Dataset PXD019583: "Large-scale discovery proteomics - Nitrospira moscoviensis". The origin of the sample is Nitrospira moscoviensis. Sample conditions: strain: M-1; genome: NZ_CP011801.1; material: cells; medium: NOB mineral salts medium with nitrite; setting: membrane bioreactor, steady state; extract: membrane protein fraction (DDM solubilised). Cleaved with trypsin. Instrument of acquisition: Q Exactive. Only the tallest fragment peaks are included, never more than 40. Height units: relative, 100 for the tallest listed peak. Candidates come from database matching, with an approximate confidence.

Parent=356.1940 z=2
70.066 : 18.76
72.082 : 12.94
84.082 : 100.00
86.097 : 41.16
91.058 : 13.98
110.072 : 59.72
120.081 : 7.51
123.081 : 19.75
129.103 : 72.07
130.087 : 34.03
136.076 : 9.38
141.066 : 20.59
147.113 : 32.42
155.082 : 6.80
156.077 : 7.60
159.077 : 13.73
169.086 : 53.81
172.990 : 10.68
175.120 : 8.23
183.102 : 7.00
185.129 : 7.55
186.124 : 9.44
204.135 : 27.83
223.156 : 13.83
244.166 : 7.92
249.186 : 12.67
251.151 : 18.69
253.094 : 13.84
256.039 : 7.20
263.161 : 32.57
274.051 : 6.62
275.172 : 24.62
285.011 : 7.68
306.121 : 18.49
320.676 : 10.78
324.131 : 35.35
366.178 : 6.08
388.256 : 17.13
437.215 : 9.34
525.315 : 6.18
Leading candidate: ADHLAGK
Probability: 99%
Mods: none
Molecular formula: C30H50N10O10
Mass error: +3.2 ppm
Intensity explained: 72%
Cleavages seen: 6 of 6
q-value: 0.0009
Organism: Nitrospira moscoviensis
Observed mass: 710.373 Da
Residues whose order the peaks leave open: none
Fragment annotation: 84.08 = imm(K-NH3), 86.10 = imm(L/I), 110.07 = imm(H), 129.10 = y1-H2O, 130.09 = y1-NH3, 147.11 = y1, 159.08 = a2, 185.13 = internal LA, 186.12 = y2-H2O, 204.14 = y2, 223.16 = internal HL-CO, 251.15 = internal HL, 253.09 = internal DH, 263.16 = y5^2+, 275.17 = y3, 306.12 = b3-H2O, 320.68 = y6^2+, 324.13 = b3, 366.18 = internal DHL, 388.26 = y4, 437.22 = b4, 525.32 = y5